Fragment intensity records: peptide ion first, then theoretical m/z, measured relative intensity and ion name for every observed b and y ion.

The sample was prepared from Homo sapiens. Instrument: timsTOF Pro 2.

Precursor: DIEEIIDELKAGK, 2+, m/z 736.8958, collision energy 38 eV
1) x 358.16; rel 0.471; annotation b3
2) x 487.20; rel 0.461; annotation b4
3) x 516.35; rel 0.127; annotation y5
4) x 600.29; rel 0.127; annotation b5
5) x 645.39; rel 0.667; annotation y6
6) x 713.37; rel 0.245; annotation b6
7) x 760.42; rel 0.108; annotation y7
8) x 873.50; rel 0.274; annotation y8
9) x 986.59; rel 0.216; annotation y9
10) x 1244.67; rel 1.000; annotation y11

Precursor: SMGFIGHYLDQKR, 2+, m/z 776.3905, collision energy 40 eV
1) x 276.10; rel 0.485; annotation b3
2) x 423.17; rel 0.413; annotation b4
3) x 431.27; rel 1.000; annotation y3
4) x 536.25; rel 0.120; annotation b5
5) x 546.30; rel 0.144; annotation y4
6) x 659.38; rel 0.323; annotation y5
7) x 730.33; rel 0.180; annotation b7
8) x 822.45; rel 0.228; annotation y6
9) x 893.40; rel 0.084; annotation b8
10) x 959.51; rel 0.174; annotation y7
11) x 1016.53; rel 0.377; annotation y8
12) x 1121.51; rel 0.060; annotation b10
13) x 1129.61; rel 0.186; annotation y9
14) x 1333.70; rel 0.150; annotation y11
15) x 1377.66; rel 0.192; annotation b12

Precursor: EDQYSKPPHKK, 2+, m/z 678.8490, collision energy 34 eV
1) x 373.14; rel 1.000; annotation b3
2) x 536.20; rel 0.704; annotation b4
3) x 606.37; rel 0.556; annotation y5
4) x 623.23; rel 0.185; annotation b5
5) x 1082.49; rel 0.389; annotation b9

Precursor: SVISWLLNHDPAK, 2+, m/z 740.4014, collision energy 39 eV
1) x 300.19; rel 0.841; annotation b3
2) x 315.20; rel 0.920; annotation y3
3) x 387.22; rel 0.159; annotation b4
4) x 430.23; rel 0.825; annotation y4
5) x 567.29; rel 0.810; annotation y5
6) x 681.33; rel 0.810; annotation y6
7) x 686.39; rel 0.460; annotation b6
8) x 794.42; rel 0.920; annotation y7
9) x 907.50; rel 1.000; annotation y8
10) x 913.51; rel 0.159; annotation b8
11) x 1165.60; rel 0.349; annotation b10
12) x 1180.61; rel 0.683; annotation y10
13) x 1293.69; rel 0.603; annotation y11
14) x 1333.69; rel 0.444; annotation b12

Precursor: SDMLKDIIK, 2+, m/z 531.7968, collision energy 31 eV
1) x 260.20; rel 0.792; annotation y2
2) x 334.11; rel 0.125; annotation b3
3) x 373.28; rel 0.229; annotation y3
4) x 447.19; rel 0.958; annotation b4
5) x 488.31; rel 0.292; annotation y4
6) x 575.29; rel 0.104; annotation b5
7) x 616.40; rel 1.000; annotation y5
8) x 690.31; rel 0.427; annotation b6
9) x 729.49; rel 0.594; annotation y6
10) x 803.40; rel 0.490; annotation b7
11) x 860.53; rel 0.271; annotation y7

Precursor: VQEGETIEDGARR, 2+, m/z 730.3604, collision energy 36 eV
1) x 459.28; rel 1.000; annotation y4
2) x 543.24; rel 0.192; annotation b5
3) x 574.31; rel 0.238; annotation y5
4) x 703.35; rel 0.179; annotation y6
5) x 1001.44; rel 0.331; annotation b9
6) x 1285.60; rel 0.066; annotation b12

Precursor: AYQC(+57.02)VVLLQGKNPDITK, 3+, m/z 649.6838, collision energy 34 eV
1) x 235.11; rel 0.667; annotation b2
2) x 248.16; rel 0.985; annotation y2
3) x 363.17; rel 0.391; annotation b3
4) x 408.23; rel 0.580; annotation y7 2+
5) x 523.20; rel 0.478; annotation b4
6) x 557.32; rel 0.623; annotation y10 2+
7) x 573.32; rel 0.623; annotation y5
8) x 613.86; rel 0.957; annotation y11 2+
9) x 663.39; rel 0.333; annotation y12 2+
10) x 687.37; rel 0.159; annotation y6
11) x 712.93; rel 0.971; annotation y13 2+
12) x 721.33; rel 0.145; annotation b6
13) x 792.94; rel 0.638; annotation y14 2+
14) x 815.46; rel 1.000; annotation y7
15) x 856.97; rel 0.232; annotation y15 2+
16) x 872.48; rel 0.333; annotation y8
17) x 947.50; rel 0.551; annotation b8
18) x 1000.54; rel 0.565; annotation y9
19) x 1113.63; rel 0.406; annotation y10
20) x 1226.71; rel 0.522; annotation y11
21) x 1325.78; rel 0.493; annotation y12

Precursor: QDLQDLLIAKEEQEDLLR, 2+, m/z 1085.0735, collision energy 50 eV
1) x 357.18; rel 0.509; annotation b3
2) x 401.29; rel 0.754; annotation y3
3) x 600.26; rel 0.175; annotation b5
4) x 713.35; rel 0.193; annotation b6
5) x 939.51; rel 0.404; annotation b8
6) x 1010.55; rel 0.737; annotation b9
7) x 1031.50; rel 0.438; annotation y8
8) x 1159.60; rel 0.860; annotation y9
9) x 1230.63; rel 1.000; annotation y10
10) x 1343.72; rel 0.246; annotation y11

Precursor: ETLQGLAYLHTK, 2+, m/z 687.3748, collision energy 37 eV
1) x 385.22; rel 0.193; annotation y3
2) x 498.30; rel 0.319; annotation y4
3) x 529.26; rel 0.286; annotation b5
4) x 661.37; rel 0.521; annotation y5
5) x 713.38; rel 0.092; annotation b7
6) x 732.40; rel 1.000; annotation y6
7) x 845.49; rel 0.605; annotation y7
8) x 902.51; rel 0.639; annotation y8
9) x 1030.57; rel 0.336; annotation y9
10) x 1126.59; rel 0.193; annotation b10
11) x 1143.65; rel 0.109; annotation y10

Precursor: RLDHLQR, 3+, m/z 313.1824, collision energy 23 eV
1) x 270.19; rel 0.296; annotation b2
2) x 277.16; rel 0.459; annotation y4 2+
3) x 303.18; rel 0.929; annotation y2
4) x 385.22; rel 1.000; annotation b3
5) x 522.28; rel 0.255; annotation b4
6) x 781.43; rel 0.245; annotation y6

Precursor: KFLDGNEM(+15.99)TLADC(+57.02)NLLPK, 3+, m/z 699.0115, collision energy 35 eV
1) x 244.17; rel 0.379; annotation y2
2) x 357.25; rel 0.379; annotation y3
3) x 389.25; rel 0.439; annotation b3
4) x 470.33; rel 0.591; annotation y4
5) x 504.28; rel 0.894; annotation b4
6) x 526.74; rel 0.970; annotation b9 2+
7) x 561.30; rel 0.485; annotation b5
8) x 618.80; rel 0.424; annotation b11 2+
9) x 675.35; rel 0.394; annotation b6
10) x 676.31; rel 0.636; annotation b12 2+
11) x 744.41; rel 0.151; annotation y6
12) x 804.39; rel 0.348; annotation b7
13) x 859.43; rel 0.212; annotation y7
14) x 930.47; rel 0.849; annotation y8
15) x 951.42; rel 0.364; annotation b8
16) x 1043.56; rel 1.000; annotation y9
17) x 1052.47; rel 0.151; annotation b9
18) x 1144.60; rel 0.530; annotation y10
19) x 1165.56; rel 0.682; annotation b10
20) x 1236.59; rel 0.727; annotation b11